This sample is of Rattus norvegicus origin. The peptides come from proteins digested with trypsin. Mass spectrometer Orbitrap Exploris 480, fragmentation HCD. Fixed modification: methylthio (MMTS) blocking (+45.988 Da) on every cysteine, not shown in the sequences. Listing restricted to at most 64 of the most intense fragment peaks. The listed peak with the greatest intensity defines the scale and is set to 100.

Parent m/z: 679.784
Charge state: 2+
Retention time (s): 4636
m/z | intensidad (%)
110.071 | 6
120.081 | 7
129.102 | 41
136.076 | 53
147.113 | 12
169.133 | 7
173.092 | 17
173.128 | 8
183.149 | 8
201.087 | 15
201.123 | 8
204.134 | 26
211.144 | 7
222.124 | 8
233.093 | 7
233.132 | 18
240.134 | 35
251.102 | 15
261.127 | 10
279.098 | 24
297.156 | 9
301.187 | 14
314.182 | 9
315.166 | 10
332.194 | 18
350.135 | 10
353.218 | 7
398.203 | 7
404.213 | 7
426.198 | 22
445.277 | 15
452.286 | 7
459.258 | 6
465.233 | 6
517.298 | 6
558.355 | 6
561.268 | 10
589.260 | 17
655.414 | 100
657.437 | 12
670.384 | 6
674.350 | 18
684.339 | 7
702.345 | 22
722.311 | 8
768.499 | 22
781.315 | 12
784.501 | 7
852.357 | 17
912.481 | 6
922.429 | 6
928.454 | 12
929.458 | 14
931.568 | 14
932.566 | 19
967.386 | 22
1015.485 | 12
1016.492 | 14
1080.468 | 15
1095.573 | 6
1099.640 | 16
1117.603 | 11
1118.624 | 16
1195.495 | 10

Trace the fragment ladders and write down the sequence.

Charge 2+ and m/z 679.784 put the neutral mass of the precursor at 1357.553 Da.

y series, C-terminal residue first, counted from water plus a proton (19.018):
y1 147.113: +128.095 = K
y3 404.213: +257.100 = a gap (could be A + W, or E + Q, in either order)
y4 517.298: +113.085 = L/I
y6 781.315: +264.017 = a gap (could be C(+45.99) + D, in either order)
y7 852.357: +71.042 = A
y8 967.386: +115.029 = D
y9 1080.468: +113.082 = L/I
y10 1195.495: +115.027 = D
Subtracting the last y ion from MH+: 163.07 = Y

Putting the steps together: YDLDA<gap 264.017>L<gap 257.100>K. This is not a full sequence. Leu and Ile weigh the same, so both are written L.

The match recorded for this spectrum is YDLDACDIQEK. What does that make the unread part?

- C(mmts)D: calculated 264.024, observed 264.017
- QE: calculated 257.101, observed 257.100
The peptide's calculated mass is 1357.553 Da.

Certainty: 99%
Ions assigned: y1-H2O = 129.102 | imm. Y = 136.076 | y1 = 147.113 | a2 = 251.102 | b2 = 279.098 | y3 = 404.213 | y4 = 517.298 | y6 = 781.315 | y7 = 852.357 | y8 = 967.386 | y9 = 1080.468 | y10 = 1195.495